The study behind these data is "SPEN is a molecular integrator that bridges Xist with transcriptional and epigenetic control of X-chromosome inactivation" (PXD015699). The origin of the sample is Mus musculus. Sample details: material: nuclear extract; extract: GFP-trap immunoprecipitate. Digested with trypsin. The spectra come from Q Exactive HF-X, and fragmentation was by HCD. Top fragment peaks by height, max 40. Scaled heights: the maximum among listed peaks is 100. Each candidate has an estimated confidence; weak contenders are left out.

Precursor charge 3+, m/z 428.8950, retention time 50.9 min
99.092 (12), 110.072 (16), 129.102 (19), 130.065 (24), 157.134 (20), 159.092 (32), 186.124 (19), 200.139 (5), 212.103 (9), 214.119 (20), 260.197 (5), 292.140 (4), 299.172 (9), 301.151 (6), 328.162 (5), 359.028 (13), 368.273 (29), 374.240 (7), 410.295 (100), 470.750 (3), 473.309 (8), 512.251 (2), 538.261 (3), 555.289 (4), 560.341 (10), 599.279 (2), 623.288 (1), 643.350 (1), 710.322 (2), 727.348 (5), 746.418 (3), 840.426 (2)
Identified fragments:
260.20 y2
374.24 y3
473.31 y4
560.34 y5
746.42 y6
214.12 b2
328.16 b3
129.10 y1-H2O
470.75 y8-NH3^2+
186.12 a2
301.15 SVN internal
159.09 imm W
Ranked matches:
1. NVNPNWSVNIK | almost certain, 99%
Theoretical neutral mass: 1283.6622 Da
Explained intensity: 34%
Bond coverage: 7 of 10
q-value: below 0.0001
Organism: Mus musculus